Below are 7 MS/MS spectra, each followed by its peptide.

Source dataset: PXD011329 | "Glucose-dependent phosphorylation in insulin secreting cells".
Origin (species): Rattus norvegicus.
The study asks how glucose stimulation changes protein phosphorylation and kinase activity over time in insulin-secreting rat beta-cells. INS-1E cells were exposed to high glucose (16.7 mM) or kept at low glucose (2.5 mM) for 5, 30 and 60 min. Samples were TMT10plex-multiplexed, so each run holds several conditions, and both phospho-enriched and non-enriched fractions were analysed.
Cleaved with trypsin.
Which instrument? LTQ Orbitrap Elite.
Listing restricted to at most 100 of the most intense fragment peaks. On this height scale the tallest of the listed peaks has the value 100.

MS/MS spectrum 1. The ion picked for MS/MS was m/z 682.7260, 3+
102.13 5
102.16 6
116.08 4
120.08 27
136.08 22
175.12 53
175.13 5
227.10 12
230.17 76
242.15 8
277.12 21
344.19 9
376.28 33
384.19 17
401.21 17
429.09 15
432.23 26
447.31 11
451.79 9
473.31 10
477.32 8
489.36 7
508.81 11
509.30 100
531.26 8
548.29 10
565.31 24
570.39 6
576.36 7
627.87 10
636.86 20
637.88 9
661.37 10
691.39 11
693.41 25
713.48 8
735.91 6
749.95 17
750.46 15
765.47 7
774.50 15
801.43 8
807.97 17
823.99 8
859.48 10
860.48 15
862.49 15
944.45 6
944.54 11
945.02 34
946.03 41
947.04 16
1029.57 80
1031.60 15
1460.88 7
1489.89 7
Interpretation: [TMT6plex]-SDLK[TMT6plex]DPASLLFPER
Confidence in the match: high, 99%
Monoisotopic mass: 2045.1563 Da | Precursor mass error: -0.1 ppm
Labelled peaks: 120.08 [F immonium]; 175.12 [y1]; 227.10 [PE internal]; 230.17 [intact tag]; 384.19 [y3-NH3]; 401.21 [y3]; 432.23 [b2]; 451.79 [b4++]; 509.30 [b5++]; 531.26 [y4-NH3]; 548.29 [y4]; 636.86 [b8++]; 661.37 [y5]; 693.41 [b9++]; 749.95 [b10++]; 807.97 [y12++]; 1029.57 [y9]

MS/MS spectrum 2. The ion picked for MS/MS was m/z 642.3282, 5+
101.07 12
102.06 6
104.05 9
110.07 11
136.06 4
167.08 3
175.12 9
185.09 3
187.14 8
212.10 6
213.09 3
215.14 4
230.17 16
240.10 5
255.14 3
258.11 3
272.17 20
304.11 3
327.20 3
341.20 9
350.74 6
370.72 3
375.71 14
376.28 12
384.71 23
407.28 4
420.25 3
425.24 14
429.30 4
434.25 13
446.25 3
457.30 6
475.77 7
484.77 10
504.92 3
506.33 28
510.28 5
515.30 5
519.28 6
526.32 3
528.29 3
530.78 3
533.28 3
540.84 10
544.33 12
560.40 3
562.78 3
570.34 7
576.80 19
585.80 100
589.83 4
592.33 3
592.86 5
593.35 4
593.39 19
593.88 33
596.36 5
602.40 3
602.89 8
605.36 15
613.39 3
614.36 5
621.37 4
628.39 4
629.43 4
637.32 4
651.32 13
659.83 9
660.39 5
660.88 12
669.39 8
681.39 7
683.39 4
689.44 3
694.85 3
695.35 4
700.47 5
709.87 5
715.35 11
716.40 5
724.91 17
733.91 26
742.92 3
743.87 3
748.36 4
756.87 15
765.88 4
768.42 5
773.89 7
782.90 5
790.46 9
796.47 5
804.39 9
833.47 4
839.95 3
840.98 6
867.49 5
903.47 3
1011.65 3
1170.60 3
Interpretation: [TMT6plex]-GGISHSVTSDMQTIEQES[Phospho]PTLAK[TMT6plex]PR
Confidence in the match: high, 99%
Monoisotopic mass: 3206.6048 Da | Precursor mass error: -0.1 ppm
Labelled peaks: 101.07 [Q immonium]; 102.06 [E immonium]; 104.05 [M immonium]; 110.07 [H immonium]; 175.12 [y1]; 187.14 [TI-CO internal]; 215.14 [TI internal]; 230.17 [intact tag]; 240.10 [EQ-H2O internal]; 255.14 [y2-NH3]; 258.11 [EQ internal]; 272.17 [y2]; 304.11 [TSD internal]; 341.20 [b5++]; 350.74 [y4++]; 375.71 [b6-H2O++]; 384.71 [b6++]; 407.28 [y5++]; 425.24 [b7-H2O++]; 429.30 [a3]; 434.25 [b7++]; 457.30 [b3]; 475.77 [b8-H2O++]; 484.77 [b8++]; 506.33 [y7++]; 519.28 [b9-H2O++]; 526.32 [b4-H2O]; 528.29 [b9++]; 540.84 [y8-H3PO4++]; 544.33 [b4]; 576.80 [b10-H2O++]; 585.80 [b10++]; 589.83 [y8++]; 605.36 [y9-H3PO4++]; 629.43 [y3]; 651.32 [b11++]; 669.39 [y10-H3PO4++]; 681.39 [b5]; 700.47 [y4]; 709.87 [y10-NH3++]; 715.35 [b12++]; 733.91 [y11-H3PO4++]; 756.87 [b13-H2O++]; 765.88 [b13++]; 768.42 [b6]; 773.89 [y11-H2O++]; 782.90 [y11++]; 790.46 [y12-H3PO4++]; 840.98 [y13-H3PO4++]; 867.49 [b7]; 1011.65 [y7]; 1170.60 [b10]

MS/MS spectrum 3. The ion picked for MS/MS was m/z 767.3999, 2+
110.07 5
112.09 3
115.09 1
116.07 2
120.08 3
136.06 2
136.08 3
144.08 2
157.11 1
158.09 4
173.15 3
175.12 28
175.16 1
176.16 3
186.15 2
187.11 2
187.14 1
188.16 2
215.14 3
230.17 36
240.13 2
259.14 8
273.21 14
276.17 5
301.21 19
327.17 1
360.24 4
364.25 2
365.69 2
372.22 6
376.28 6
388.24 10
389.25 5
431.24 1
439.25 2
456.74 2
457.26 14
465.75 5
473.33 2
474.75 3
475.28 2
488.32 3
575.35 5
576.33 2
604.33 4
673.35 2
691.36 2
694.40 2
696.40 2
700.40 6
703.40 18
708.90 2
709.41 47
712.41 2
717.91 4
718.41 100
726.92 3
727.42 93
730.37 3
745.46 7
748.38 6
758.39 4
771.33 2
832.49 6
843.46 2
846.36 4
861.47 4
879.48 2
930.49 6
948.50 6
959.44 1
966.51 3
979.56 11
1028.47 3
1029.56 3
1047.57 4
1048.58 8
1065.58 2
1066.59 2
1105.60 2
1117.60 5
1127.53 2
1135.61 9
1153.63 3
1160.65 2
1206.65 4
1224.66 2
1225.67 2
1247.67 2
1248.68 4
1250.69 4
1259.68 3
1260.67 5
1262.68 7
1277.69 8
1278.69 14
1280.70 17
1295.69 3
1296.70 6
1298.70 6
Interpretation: [TMT6plex]-ASS[Phospho]FSGISVLTR
Confidence in the match: fairly high, 95%
Monoisotopic mass: 1532.7803 Da | Precursor mass error: +3.2 ppm
Labelled peaks: 112.09 [R-NH3 immonium]; 120.08 [F immonium]; 157.11 [y1-H2O]; 158.09 [y1-NH3]; 175.12 [y1]; 187.11 [SV internal]; 187.14 [LT-CO internal]; 215.14 [LT internal]; 230.17 [intact tag]; 259.14 [y2-NH3]; 273.21 [a1]; 276.17 [y2]; 301.21 [b1]; 360.24 [a2]; 372.22 [y3-NH3]; 388.24 [b2]; 389.25 [y3]; 457.26 [b3-H3PO4]; 488.32 [y4]; 575.35 [y5]; 604.33 [b4-H3PO4]; 691.36 [b5-H3PO4]; 718.41 [precursor-H3PO4++]; 745.46 [y7]; 748.38 [b6-H3PO4]; 758.39 [precursor-H2O++]; 771.33 [b5-H2O]; 832.49 [y8]; 846.36 [b6]; 861.47 [b7-H3PO4]; 948.50 [b8-H3PO4]; 959.44 [b7]; 979.56 [y9]; 1028.47 [b8-H2O]; 1047.57 [b9-H3PO4]; 1048.58 [y10-H3PO4]; 1127.53 [b9-H2O]; 1135.61 [y11-H3PO4]; 1160.65 [b10-H3PO4]

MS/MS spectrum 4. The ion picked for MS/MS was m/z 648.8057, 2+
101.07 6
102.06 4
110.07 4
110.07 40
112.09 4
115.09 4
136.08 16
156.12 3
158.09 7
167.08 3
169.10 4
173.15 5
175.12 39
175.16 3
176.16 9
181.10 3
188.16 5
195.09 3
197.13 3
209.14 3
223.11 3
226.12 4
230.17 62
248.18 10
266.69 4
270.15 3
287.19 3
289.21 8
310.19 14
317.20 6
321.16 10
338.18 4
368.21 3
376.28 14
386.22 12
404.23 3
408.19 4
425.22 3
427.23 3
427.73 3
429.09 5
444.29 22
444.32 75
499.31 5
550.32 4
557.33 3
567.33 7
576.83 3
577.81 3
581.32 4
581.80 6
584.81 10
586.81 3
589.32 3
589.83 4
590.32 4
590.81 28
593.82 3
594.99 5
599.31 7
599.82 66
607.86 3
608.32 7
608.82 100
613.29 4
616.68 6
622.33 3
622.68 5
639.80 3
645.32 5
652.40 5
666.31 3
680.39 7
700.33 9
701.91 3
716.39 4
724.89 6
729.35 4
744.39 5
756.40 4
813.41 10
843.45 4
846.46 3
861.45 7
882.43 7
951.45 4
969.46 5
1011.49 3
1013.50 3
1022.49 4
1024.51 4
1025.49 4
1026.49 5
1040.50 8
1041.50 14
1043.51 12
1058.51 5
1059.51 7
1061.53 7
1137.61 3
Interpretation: [TMT6plex]-SS[Phospho]ISSTSYR
Confidence in the match: high, 98%
Monoisotopic mass: 1295.5962 Da | Precursor mass error: +0.5 ppm
Labelled peaks: 112.09 [R-NH3 immonium]; 136.08 [Y immonium]; 158.09 [y1-NH3]; 175.12 [y1]; 230.17 [intact tag]; 289.21 [a1]; 317.20 [b1]; 321.16 [y2-NH3]; 338.18 [y2]; 386.22 [b2-H3PO4]; 408.19 [y3-NH3]; 425.22 [y3]; 499.31 [b3-H3PO4]; 599.82 [precursor-H3PO4++]; 613.29 [y5]; 639.80 [precursor-H2O++]; 666.31 [b4-H2O]; 700.33 [y6]; 813.41 [y7]; 861.45 [b7-H3PO4]; 882.43 [y8-H3PO4]; 1024.51 [b8-H3PO4]

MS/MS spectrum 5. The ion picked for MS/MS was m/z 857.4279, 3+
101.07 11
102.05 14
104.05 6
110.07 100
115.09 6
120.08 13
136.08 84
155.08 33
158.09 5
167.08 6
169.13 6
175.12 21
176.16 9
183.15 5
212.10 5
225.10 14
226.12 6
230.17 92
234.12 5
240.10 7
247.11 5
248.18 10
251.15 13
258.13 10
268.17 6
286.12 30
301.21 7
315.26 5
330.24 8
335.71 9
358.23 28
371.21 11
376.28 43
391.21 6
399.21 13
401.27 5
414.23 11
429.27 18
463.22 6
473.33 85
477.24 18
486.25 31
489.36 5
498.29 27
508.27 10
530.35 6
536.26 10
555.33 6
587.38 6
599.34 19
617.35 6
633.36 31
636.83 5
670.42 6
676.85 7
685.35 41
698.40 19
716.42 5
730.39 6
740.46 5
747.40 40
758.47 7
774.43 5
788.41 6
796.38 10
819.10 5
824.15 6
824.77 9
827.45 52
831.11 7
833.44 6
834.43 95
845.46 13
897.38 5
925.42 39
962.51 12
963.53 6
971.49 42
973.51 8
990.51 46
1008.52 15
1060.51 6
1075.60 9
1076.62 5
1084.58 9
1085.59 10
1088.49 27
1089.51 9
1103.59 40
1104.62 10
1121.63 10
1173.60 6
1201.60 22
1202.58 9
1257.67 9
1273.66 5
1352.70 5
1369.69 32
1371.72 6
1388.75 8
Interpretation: [TMT6plex]-QAS[Phospho]TVEYLPGMLHSNC[Carbamidomethyl]PK[TMT6plex]
Confidence in the match: fairly high, 90%
Competing matches: [TMT6plex]-QAST[Phospho]VEYLPGMLHSNC[Carbamidomethyl]PK[TMT6plex] (very low, 5%)
The fragments leave the site open.
Monoisotopic mass: 2569.2476 Da | Precursor mass error: +5.6 ppm
Labelled peaks, taking the likeliest candidate: 101.07 [Q immonium]; 102.05 [E immonium]; 104.05 [M immonium]; 110.07 [H immonium]; 136.08 [Y immonium]; 155.08 [PG internal]; 225.10 [HS internal]; 230.17 [intact tag]; 251.15 [LH internal]; 268.17 [LPG internal]; 286.12 [PGM internal]; 330.24 [a1]; 358.23 [b1]; 376.28 [y1]; 399.21 [LPGM internal]; 401.27 [a2]; 429.27 [b2]; 473.33 [y2]; 477.24 [y6-H2O++]; 486.25 [y6++]; 498.29 [b3-H3PO4]; 536.26 [PGMLH internal]; 599.34 [b4-H3PO4]; 633.36 [y3]; 685.35 [y10++]; 698.40 [b5-H3PO4]; 747.40 [y4]; 796.38 [b5]; 824.77 [precursor-H3PO4+++]; 827.45 [b6-H3PO4]; 834.43 [y5]; 925.42 [b6]; 971.49 [y6]; 990.51 [b7-H3PO4]; 1084.58 [y7]; 1085.59 [y7 M+1]; 1088.49 [b7]; 1103.59 [b8-H3PO4]; 1257.67 [b10-H3PO4]; 1369.69 [y10]

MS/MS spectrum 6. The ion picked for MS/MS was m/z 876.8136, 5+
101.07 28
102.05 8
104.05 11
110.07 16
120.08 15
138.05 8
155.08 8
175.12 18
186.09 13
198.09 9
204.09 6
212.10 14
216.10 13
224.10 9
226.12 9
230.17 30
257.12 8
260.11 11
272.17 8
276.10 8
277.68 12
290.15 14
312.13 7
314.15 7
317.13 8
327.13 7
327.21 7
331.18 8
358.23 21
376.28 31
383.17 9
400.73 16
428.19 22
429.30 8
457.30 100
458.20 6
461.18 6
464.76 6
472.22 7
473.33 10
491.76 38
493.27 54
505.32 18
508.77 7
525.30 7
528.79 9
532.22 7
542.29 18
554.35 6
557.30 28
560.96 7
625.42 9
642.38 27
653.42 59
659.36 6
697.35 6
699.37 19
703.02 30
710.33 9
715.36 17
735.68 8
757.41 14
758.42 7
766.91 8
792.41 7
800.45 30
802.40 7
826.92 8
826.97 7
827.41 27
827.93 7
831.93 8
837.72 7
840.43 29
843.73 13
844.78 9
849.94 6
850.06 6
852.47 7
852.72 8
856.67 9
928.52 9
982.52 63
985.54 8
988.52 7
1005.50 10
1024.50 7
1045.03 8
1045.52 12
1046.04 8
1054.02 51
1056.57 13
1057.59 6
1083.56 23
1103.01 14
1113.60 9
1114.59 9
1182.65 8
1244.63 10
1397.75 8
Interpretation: [TMT6plex]-QVPVM[Oxidation]QGAGMQGASMQGGSQPGGFS[Phospho]PGQSQVTPQDHEK[TMT6plex]
Confidence in the match: high, 98%
Monoisotopic mass: 4379.0176 Da | Precursor mass error: +3.2 ppm
Labelled peaks: 101.07 [Q immonium]; 102.05 [E immonium]; 104.05 [M immonium]; 110.07 [H immonium]; 120.08 [F immonium]; 155.08 [PG internal]; 186.09 [QG internal]; 198.09 [SQ-H2O internal]; 212.10 [PGG internal]; 216.10 [SQ internal]; 226.12 [QP internal]; 230.17 [intact tag]; 257.12 [QGA internal]; 260.11 [MQ internal]; 276.10 [M[Oxidation]Q internal]; 314.15 [QGAG internal]; 317.13 [GMQ internal]; 358.23 [b1]; 376.28 [y1]; 429.30 [a2]; 457.30 [b2]; 472.22 [PVM[Oxidation]Q internal]; 491.76 [y6++]; 505.32 [y2]; 542.29 [y7++]; 554.35 [b3]; 625.42 [a4]; 642.38 [y3]; 653.42 [b4]; 699.37 [y10++]; 735.68 [y18+++]; 757.41 [y4]; 800.45 [b5]; 840.43 [y13++]; 928.52 [b6]; 982.52 [y6]; 985.54 [b7]; 1005.50 [y17-H3PO4++]; 1054.02 [y18-H3PO4++]; 1056.57 [b8]; 1083.56 [y7]; 1103.01 [y18++]; 1113.60 [b9]; 1114.59 [b9 M+1]; 1244.63 [b10]

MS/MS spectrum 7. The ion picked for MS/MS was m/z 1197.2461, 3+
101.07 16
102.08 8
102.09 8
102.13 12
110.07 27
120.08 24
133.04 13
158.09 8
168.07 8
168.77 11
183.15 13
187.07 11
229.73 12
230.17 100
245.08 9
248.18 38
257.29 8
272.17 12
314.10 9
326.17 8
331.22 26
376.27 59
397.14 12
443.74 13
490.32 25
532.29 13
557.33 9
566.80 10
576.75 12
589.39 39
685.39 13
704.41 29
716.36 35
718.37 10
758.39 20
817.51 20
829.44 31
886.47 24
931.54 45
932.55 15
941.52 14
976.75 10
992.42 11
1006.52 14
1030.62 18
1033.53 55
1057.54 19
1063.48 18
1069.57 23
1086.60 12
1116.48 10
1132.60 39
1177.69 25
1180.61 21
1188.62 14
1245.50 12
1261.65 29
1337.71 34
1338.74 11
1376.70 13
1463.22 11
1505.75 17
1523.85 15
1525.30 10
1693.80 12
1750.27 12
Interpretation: [TMT6plex]-TPC[Carbamidomethyl]QIGFVEDESENC[Carbamidomethyl]ASVC[Carbamidomethyl]FVNLDVNK[TMT6plex]
Confidence in the match: high, 99%
Monoisotopic mass: 3588.6941 Da | Precursor mass error: +6.2 ppm
Labelled peaks: 101.07 [Q immonium]; 120.08 [F immonium]; 133.04 [C(cam) immonium]; 230.17 [intact tag]; 245.08 [ED internal]; 331.22 [b1]; 376.27 [y1]; 490.32 [y2]; 589.39 [y3]; 704.41 [y4]; 716.36 [b4]; 817.51 [y5]; 829.44 [b5]; 886.47 [b6]; 931.54 [y6]; 1030.62 [y7]; 1033.53 [b7]; 1132.60 [b8]; 1177.69 [y8]; 1261.65 [b9]; 1337.71 [y9]